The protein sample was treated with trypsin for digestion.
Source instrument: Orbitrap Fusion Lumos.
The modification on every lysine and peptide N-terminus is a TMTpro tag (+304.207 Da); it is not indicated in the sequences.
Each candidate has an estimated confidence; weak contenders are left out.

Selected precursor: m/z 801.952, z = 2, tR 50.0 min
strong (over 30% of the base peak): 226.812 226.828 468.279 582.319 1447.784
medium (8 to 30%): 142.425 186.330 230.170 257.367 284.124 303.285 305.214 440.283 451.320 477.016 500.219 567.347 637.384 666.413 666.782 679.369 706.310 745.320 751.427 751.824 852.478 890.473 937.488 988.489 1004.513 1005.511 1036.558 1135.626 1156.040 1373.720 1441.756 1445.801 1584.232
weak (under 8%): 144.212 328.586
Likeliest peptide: YVVADNGEK
Match probability: 0.99
Other possibilities: nothing close
Modifications: only the fixed ones | Formula: C59[13C]14H117N13[15N]4O22 | Bond coverage: 6 of 8 | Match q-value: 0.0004 | Neutral mass: 1601.889 Da | Order taken from the database: A4-D5, G7-E8
Matched peaks: 305.214 tag ion, 440.283 a1, 451.320 y1, 468.279 b1, 567.347 b2, 637.384 y3, 666.413 b3, 751.427 y4, 852.478 b5, 937.488 y6, 1036.558 y7, 1135.626 y8